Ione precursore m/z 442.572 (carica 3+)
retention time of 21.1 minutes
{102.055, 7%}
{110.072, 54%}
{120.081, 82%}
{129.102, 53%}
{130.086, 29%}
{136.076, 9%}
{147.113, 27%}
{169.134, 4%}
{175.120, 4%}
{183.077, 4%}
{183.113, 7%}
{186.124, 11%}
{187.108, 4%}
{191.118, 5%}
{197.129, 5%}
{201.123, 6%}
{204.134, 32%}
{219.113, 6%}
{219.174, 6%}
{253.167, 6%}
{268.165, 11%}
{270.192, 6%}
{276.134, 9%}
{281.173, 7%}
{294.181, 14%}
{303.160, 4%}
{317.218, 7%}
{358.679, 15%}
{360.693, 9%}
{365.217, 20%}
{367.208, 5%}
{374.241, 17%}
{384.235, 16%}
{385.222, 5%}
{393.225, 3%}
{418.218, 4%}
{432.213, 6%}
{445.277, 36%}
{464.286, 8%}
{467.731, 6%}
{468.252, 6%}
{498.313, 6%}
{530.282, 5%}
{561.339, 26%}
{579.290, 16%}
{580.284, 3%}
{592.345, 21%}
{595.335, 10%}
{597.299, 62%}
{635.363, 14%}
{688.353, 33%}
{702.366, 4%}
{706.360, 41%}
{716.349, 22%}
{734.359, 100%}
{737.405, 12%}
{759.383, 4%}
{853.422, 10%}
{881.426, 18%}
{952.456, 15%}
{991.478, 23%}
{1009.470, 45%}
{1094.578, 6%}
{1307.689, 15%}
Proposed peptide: EVRPDHFAGLGK
Estimated confidence: near certain, 99%
Could also be: none found
Chemical formula: C59H92N18O17 | Intensity explained: 68% | Species: Sordaria macrospora | Termini: one end was not made by the enzyme | Stretches of unproven order: E1-R3, P4-D5
Peak assignments: 147.113 [y1+], 204.134 [y2+], 317.218 [y3+], 374.241 [y4+], 445.277 [y5+], 592.345 [y6+], 385.222 [b3+], 597.299 [b5+], 734.359 [b6+], 881.426 [b7+], 952.456 [b8+], 129.102 [y1-H2O+], 130.086 [y1-NH3+], 186.124 [y2-H2O+], 187.108 [y2-NH3+], 367.208 [b3-H2O+], 579.290 [b5-H2O+], 716.349 [b6-H2O+], 358.679 [b6-H2O++], 432.213 [b7-H2O++], 467.731 [b8-H2O++], 991.478 [b9-H2O+], 102.055 [a1+], 201.123 [a2+], 706.360 [a6+], 191.118 [internal-FA-CO], 219.113 [internal-FA], 276.134 [internal-FAG], 110.072 [Imm-H], 120.081 [Imm-F]

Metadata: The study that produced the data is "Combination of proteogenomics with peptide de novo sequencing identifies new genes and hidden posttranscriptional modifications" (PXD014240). Biological source: Sordaria macrospora. The sample was digested using trypsin.